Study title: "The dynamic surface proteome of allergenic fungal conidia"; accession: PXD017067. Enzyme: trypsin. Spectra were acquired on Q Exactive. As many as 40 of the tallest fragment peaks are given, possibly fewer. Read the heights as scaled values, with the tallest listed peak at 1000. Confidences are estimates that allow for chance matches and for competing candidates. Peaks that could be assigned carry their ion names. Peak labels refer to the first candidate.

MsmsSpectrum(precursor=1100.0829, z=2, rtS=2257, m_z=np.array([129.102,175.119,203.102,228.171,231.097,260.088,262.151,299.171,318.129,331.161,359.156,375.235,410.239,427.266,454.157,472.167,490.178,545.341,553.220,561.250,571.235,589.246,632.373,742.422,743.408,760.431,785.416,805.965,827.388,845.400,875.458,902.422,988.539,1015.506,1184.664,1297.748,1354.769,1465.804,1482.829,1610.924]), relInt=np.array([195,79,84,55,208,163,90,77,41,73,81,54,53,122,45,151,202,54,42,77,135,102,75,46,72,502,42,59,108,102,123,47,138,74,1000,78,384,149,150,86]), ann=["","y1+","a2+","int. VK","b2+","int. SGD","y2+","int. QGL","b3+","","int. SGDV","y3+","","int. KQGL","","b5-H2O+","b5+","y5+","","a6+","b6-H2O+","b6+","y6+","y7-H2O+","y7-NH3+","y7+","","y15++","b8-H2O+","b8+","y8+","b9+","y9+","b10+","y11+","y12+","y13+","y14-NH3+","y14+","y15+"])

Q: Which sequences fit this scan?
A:
- TESGDVKQGLPVLDQSGLISR (confidence 0.99)

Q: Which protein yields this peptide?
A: Translation initiation factor 5A-like N-terminal domain-containing protein (AA0117_g4988, A0A4Q4NIL3, Alternaria alternata), residues 605 to 625; number of other genes with the same peptide: 1.